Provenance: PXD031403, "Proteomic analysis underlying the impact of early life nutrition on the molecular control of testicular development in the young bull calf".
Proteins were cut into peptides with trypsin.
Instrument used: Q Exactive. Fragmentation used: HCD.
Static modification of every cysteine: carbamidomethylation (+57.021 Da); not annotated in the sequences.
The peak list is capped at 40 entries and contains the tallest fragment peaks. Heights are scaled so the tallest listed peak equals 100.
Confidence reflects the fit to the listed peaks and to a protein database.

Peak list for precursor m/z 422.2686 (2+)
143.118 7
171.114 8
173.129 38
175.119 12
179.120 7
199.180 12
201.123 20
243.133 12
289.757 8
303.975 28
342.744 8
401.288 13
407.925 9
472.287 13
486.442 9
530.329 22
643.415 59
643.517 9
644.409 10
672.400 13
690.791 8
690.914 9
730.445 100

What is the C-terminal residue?
Arginine, i.e. R.

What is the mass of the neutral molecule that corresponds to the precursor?
842.523 Da; that is (m/z − 1.00728) times 2.

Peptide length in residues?
The peptide is 7 residues long.

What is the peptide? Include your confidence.
ISLELLR
Confidence: 0.95

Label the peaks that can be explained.
* 175.12 = y_1 +R
* 401.29 = y_3 +LL
* 530.33 = y_4 +E
* 643.42 = y_5 +L
* 730.45 = y_6 +S
* 201.12 = b_2 +IS
* 173.13 = a_2
* 243.13 = int LE